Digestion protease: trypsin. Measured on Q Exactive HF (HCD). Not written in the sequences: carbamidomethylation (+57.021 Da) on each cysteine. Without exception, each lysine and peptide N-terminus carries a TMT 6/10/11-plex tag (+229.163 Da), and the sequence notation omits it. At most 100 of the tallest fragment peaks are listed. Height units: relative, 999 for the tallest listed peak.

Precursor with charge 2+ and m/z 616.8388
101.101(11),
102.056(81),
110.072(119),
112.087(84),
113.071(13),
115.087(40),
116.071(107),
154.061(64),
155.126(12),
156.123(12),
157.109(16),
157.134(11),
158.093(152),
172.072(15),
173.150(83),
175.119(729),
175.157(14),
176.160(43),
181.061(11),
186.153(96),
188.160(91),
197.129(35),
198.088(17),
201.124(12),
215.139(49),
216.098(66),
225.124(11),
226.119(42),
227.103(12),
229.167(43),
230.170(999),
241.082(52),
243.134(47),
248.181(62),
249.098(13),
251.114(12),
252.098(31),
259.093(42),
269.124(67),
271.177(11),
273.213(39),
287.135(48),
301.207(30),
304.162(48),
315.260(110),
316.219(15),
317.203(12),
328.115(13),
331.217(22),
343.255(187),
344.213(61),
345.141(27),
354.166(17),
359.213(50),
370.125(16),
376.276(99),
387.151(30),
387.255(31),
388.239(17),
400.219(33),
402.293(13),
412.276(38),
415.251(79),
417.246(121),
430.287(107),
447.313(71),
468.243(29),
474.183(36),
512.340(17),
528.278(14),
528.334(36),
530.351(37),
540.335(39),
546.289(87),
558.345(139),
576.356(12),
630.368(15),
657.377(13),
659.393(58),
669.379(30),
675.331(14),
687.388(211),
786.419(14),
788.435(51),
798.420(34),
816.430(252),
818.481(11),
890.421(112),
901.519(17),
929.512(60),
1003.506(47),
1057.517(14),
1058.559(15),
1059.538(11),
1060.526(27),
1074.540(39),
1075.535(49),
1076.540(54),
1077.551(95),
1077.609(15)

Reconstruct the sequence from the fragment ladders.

A neutral mass of 1231.663 Da follows from the precursor at m/z 616.8388 with charge 2+.

y ladder (C-terminus first), start = water + proton (19.018):
y1 175.119: +156.101 = R
y2 304.162: +129.043 = E
y3 417.246: +113.084 = L/I
y4 546.289: +129.043 = E
y5 675.331: +129.042 = E
y7 890.421: +215.090 = a gap consistent with N + T, or Q + S
Going from the last y ion to the whole peptide (MH+): 342.25 = L/I with the terminal +229.16

b ions read from the N-terminal end; the starting point is a proton (1.007):
b1 343.255: +342.248 = L/I with the terminal +229.16
b2 430.287: +87.032 = S
b3 558.345: +128.058 = Q
b4 687.388: +129.043 = E
b5 816.430: +129.042 = E
b6 929.512: +113.082 = L/I
b7 1058.559: +129.047 = E
Step from the last b ion to MH+ less water: 156.10 = R

For the matched peptide, LSQEEIER, the calculated mass is 1231.661 Da. The masses do not tell L from I, so that choice is not read from the ladders.

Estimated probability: 99%
Peak labels: Imm-E (102.056) | Imm-R-17 (112.087) | y(1)-18 (157.109) | y(1)-17 (158.093) | y(1) (175.119) | internal SQ-18 (198.088) | internal EI-28 (215.139) | internal SQ (216.098) | internal EI-18 (225.124) | cleaved tag (230.170) | internal EE-18 (241.082) | internal EI (243.134) | internal EE (259.093) | y(2)-17 (287.135) | y(2) (304.162) | a(1) (315.260) | b(1) (343.255) | internal SQE (345.141) | internal QEE (387.151) | y(3)-17 (400.219) | a(2) (402.293) | b(2)-18 (412.276) | y(3) (417.246) | b(2) (430.287) | internal SQEE (474.183) | y(4)-18 (528.278) | a(3) (530.351) | b(3)-18 (540.335) | y(4) (546.289) | b(3) (558.345) | a(4) (659.393) | b(4)-18 (669.379) | y(5) (675.331) | b(4) (687.388) | a(5) (788.435) | b(5)-18 (798.420) | b(5) (816.430) | y(7) (890.421) | a(6) (901.519) | b(6) (929.512) | b(7) (1058.559)